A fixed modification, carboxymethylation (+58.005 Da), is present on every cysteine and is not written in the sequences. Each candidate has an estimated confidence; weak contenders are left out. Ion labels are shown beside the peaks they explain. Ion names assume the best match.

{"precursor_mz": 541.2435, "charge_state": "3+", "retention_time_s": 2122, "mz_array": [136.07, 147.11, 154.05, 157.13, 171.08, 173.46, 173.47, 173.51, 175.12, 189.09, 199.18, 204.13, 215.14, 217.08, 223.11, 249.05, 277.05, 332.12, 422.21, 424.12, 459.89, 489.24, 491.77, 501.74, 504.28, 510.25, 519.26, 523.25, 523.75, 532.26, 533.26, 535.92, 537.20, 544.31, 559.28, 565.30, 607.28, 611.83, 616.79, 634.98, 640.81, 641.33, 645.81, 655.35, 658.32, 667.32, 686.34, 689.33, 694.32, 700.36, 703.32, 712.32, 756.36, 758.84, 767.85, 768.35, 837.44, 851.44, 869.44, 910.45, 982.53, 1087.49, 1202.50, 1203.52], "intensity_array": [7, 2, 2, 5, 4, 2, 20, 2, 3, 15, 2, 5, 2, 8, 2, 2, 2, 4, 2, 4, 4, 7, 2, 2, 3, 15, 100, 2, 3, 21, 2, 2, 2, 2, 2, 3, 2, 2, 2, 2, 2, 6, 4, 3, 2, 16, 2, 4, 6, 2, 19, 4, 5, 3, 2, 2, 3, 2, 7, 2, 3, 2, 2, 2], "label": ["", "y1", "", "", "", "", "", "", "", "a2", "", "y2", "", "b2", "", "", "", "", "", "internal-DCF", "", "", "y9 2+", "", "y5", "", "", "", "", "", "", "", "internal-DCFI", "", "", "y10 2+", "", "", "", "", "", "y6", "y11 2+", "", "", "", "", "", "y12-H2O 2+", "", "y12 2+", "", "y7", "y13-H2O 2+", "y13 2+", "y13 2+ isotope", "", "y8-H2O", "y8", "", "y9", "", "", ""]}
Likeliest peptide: SEDCFILDHGKDGK
Estimated probability: 99%
Other possibilities: none in contention
Mass error: -0.2 ppm; Matched intensity: 27%; Cleavages seen: 11 of 13; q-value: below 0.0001; Neutral mass: 1620.709 Da; Order not fixed by the main ion series: G10-D12

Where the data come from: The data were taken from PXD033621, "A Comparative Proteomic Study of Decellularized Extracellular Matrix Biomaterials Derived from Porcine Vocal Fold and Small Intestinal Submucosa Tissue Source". Organism(s): Sus scrofa. Sample conditions: material: vocal fold; treatment: native (not decellularized). The sample was digested using trypsin. The experiment used Orbitrap Fusion as its mass spectrometer.